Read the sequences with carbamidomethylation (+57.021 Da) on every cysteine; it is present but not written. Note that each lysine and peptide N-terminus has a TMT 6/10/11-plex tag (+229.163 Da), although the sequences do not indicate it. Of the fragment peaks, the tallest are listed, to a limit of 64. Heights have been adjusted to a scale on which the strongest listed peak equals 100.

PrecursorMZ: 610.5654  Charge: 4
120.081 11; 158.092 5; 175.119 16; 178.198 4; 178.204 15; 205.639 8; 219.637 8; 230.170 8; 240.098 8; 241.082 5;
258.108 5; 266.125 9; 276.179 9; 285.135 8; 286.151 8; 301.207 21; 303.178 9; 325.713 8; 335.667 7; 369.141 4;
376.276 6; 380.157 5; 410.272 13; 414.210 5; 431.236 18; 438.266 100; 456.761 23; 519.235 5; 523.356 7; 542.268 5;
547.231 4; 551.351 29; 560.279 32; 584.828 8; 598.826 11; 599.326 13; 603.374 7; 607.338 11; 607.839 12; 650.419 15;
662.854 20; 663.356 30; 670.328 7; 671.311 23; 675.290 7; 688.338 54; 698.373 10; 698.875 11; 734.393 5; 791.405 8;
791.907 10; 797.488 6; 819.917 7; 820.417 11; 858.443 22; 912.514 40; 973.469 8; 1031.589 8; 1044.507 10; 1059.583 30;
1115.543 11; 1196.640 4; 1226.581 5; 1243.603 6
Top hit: AHIVFDFHQAADGIQEQQR - 99%
Mods: only the fixed ones
Chemical formula: C105[13C]4H164N31[15N]O32
Share of listed intensity explained: 87%
Measured neutral mass: 2438.232 Da
Residues the ladder does not order: none
Fragment annotation:
- 120.081: imm(F)
- 158.092: y1-NH3+
- 175.119: y1+
- 219.637: b2++
- 230.170: cleaved tag
- 240.098: internal-QE-H2O
- 258.108: internal-QE
- 266.125: internal-HQ
- 276.179: b3++
- 285.135: internal-FH
- 286.151: y2-NH3+
- 301.207: b1+
- 303.178: y2+
- 325.713: b4++
- 335.667: y5-H2O++
- 410.272: a2+
- 414.210: y3-NH3+
- 431.236: y3+
- 438.266: b2+
- 456.761: b6++
- 523.356: a3+
- 542.268: y4-H2O+
- 547.231: internal-FDFH
- 551.351: b3+
- 560.279: y4+
- 598.826: b8++
- 599.326: b8++ isotope
- 650.419: b4+
- 662.854: b9++
- 663.356: b9++ isotope
- 671.311: y5-NH3+
- 688.338: y5+
- 698.373: b10++
- 698.875: b10++ isotope
- 791.405: b12++
- 791.907: b12++ isotope
- 797.488: b5+
- 819.917: b13++
- 820.417: b13++ isotope
- 858.443: y7+
- 912.514: b6+
- 973.469: y8+
- 1031.589: a7+
- 1044.507: y9+
- 1059.583: b7+
- 1115.543: y10+
- 1196.640: b8+
- 1226.581: y11-NH3+
- 1243.603: y11+

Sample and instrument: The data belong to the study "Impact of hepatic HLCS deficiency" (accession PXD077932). The specimen is from Mus musculus. Sample conditions: run type: fraction series; material: liver; genotype: Hlcs floxed; time: 24 h fasted; tmt mix: eGFP-injected control and iCre-injected Hlcs liver knockout; fraction: 5. Digestion of the proteins employed trypsin. Spectra from Orbitrap Fusion Lumos, fragmentation method HCD.